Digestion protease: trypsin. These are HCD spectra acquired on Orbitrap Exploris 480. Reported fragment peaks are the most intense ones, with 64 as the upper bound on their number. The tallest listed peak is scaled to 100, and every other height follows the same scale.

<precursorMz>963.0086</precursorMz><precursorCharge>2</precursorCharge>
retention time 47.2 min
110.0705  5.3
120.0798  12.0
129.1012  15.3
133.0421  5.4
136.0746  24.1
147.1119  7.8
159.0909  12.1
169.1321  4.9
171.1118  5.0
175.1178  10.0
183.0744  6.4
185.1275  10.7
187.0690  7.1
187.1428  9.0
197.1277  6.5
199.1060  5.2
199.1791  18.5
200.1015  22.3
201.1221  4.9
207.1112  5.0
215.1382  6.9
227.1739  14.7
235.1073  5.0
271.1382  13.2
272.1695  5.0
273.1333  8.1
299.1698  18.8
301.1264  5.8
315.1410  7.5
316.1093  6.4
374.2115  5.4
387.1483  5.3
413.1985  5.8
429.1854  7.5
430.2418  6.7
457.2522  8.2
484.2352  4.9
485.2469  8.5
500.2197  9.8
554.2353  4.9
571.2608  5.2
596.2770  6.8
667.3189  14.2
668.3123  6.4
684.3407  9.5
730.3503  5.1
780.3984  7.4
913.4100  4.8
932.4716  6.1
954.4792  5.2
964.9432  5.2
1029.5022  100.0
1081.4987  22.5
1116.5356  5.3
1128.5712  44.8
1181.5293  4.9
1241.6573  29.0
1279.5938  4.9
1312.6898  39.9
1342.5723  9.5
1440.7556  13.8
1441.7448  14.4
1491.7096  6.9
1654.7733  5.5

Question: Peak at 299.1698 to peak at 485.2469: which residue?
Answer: The residue mass of tryptophan (W) is 186.0793, which matches the gap of 186.0771.

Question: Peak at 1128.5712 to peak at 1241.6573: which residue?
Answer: The distance between the peaks is 113.0861, which fits the residue mass of leucine or isoleucine (L/I), 113.0841.

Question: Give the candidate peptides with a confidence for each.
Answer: IANWQAIVPTTWNASPR
P(correct): 0.99

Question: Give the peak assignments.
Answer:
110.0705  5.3 [?]
120.0798  12.0 [?]
129.1012  15.3 [?]
133.0421  5.4 [?]
136.0746  24.1 [?]
147.1119  7.8 [?]
159.0909  12.1 [W immonium]
169.1321  4.9 [VP-CO internal]
171.1118  5.0 [PT-CO internal]
175.1178  10.0 [y1]
183.0744  6.4 [?]
185.1275  10.7 [b2]
187.0690  7.1 [?]
187.1428  9.0 [?]
197.1277  6.5 [VP internal]
199.1060  5.2 [PT internal]
199.1791  18.5 [?]
200.1015  22.3 [QA internal]
201.1221  4.9 [?]
207.1112  5.0 [?]
215.1382  6.9 [?]
227.1739  14.7 [?]
235.1073  5.0 [?]
271.1382  13.2 [?]
272.1695  5.0 [y2]
273.1333  8.1 [NW-CO internal]
299.1698  18.8 [b3]
301.1264  5.8 [NW internal]
315.1410  7.5 [WQ internal]
316.1093  6.4 [?]
374.2115  5.4 [?]
387.1483  5.3 [?]
413.1985  5.8 [?]
429.1854  7.5 [NWQ internal]
430.2418  6.7 [y4]
457.2522  8.2 [a4]
484.2352  4.9 [?]
485.2469  8.5 [b4]
500.2197  9.8 [ANWQ internal]
554.2353  4.9 [?]
571.2608  5.2 [?]
596.2770  6.8 [b5-NH3]
667.3189  14.2 [b6-NH3]
668.3123  6.4 [?]
684.3407  9.5 [b6]
730.3503  5.1 [y6]
780.3984  7.4 [b7-NH3]
913.4100  4.8 [?]
932.4716  6.1 [?]
954.4792  5.2 [parent-NH3²⁺]
964.9432  5.2 [?]
1029.5022  100.0 [y9]
1081.4987  22.5 [?]
1116.5356  5.3 [?]
1128.5712  44.8 [y10]
1181.5293  4.9 [?]
1241.6573  29.0 [y11]
1279.5938  4.9 [?]
1312.6898  39.9 [y12]
1342.5723  9.5 [?]
1440.7556  13.8 [y13]
1441.7448  14.4 [?]
1491.7096  6.9 [?]
1654.7733  5.5 [?]

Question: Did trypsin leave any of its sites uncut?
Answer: None present.